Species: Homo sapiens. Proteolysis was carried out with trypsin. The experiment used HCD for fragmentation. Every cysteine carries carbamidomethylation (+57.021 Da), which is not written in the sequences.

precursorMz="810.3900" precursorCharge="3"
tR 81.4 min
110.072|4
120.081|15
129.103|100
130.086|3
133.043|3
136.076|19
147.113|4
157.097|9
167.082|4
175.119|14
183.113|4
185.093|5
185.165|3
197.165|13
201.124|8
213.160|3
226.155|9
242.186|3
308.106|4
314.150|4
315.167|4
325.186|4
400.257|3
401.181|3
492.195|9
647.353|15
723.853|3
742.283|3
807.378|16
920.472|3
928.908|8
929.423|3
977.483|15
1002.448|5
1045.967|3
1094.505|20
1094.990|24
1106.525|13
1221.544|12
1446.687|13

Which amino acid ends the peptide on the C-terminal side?
R (arginine).

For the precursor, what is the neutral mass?
2428.148 Da, found by subtracting 1.00728 from the m/z and multiplying the difference by 3.

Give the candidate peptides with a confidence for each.
KIPSFCYSPKDEGLCSANVTR - 0.99

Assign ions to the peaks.
y1 at 175.119; y6 at 647.353; y7 at 807.378; y8 at 920.472; y9 at 977.483; y10 at 1106.525; y11 at 1221.544; y13 at 1446.687; y13 2+ at 723.853; y16 2+ at 928.908; y17 2+ at 1002.448; y18 2+ at 1045.967; y19 2+ at 1094.505; b2 at 242.186; y6-H2O 2+ at 315.167; internal PS-CO at 157.097; internal PS-H2O at 167.082; internal VT-H2O at 183.113; internal PS at 185.093; internal VT at 201.124; internal PK at 226.155; internal FC at 308.106; internal PSFC at 492.195; internal PSFCYS at 742.283; F immonium at 120.081; C(cam) immonium at 133.043; Y immonium at 136.076